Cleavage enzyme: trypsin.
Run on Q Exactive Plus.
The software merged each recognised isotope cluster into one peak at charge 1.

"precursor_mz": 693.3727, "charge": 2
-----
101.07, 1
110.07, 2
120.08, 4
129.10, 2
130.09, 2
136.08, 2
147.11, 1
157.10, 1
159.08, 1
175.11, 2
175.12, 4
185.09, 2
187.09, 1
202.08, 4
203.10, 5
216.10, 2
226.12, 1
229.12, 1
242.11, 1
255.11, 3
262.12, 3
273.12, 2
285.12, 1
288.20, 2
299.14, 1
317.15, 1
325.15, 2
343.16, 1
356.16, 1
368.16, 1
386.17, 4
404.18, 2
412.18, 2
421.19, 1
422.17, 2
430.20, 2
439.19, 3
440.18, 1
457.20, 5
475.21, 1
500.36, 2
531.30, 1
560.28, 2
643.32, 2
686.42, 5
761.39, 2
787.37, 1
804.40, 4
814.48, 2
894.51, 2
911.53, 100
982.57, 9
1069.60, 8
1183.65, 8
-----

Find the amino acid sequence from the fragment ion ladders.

With a charge of 2+, the precursor at m/z 693.3727 amounts to 1384.731 Da as a neutral molecule.

We read the y series from the C-terminus, starting from water plus a proton (19.018):
y1 175.12: +156.10 = R
y2 288.20: +113.08 = L/I
y4 500.36: +212.16 = a gap that may be L/I + V (this step gives no order)
y? 686.42: +186.06 = a gap that may be W, or A + D, or E + G (this step gives no order)
y? 814.48: +128.06 = Q
y? 911.53: +97.05 = P
y? 982.57: +71.04 = A
y? 1069.60: +87.03 = S
y? 1183.65: +114.05 = N
Last y -> MH+ (whole peptide): 202.09 = a gap that may be A + M, or T + T (this step gives no order)

Reading the b ions from the N-terminus, with a proton (1.007) as the start:
b2 203.10: +202.09 = a gap that may be A + M, or T + T (this step gives no order)
b3 317.15: +114.05 = N
b4 404.18: +87.03 = S
b5 475.21: +71.03 = A

Sequence with mass gaps: <202.09>NSAPQ<186.06><212.16>LR. Any L could be I.

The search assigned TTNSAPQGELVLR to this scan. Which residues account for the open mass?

TT weighs 202.095, for the gap of 202.09.
GE weighs 186.064, for the gap of 186.06.
LV weighs 212.152, for the gap of 212.16.
Total: 1384.731 Da calculated, 1384.731 Da from the precursor.

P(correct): 99%
Fragment annotation: 175.12 is y1 +R, 288.20 is y2 +L, 500.36 is y4 +LV, 686.42 is y6 +GE, 814.48 is y7 +Q, 911.53 is y8 +P, 982.57 is y9 +A, 1069.60 is y10 +S, 1183.65 is y11 +N, 203.10 is b2 +TT, 317.15 is b3 +N, 404.18 is b4 +S, 475.21 is b5 +A, 894.51 is y8-NH3, 185.09 is b2-H2O, 299.14 is b3-H2O, 386.17 is b4-H2O, 457.20 is b5-H2O, 175.11 is a2, 159.08 is internal SA, 202.08 is internal NS, 216.10 is internal TN, 226.12 is internal PQ, 255.11 is internal NSA-H2O, 273.12 is internal NSA, 101.07 is immonium Q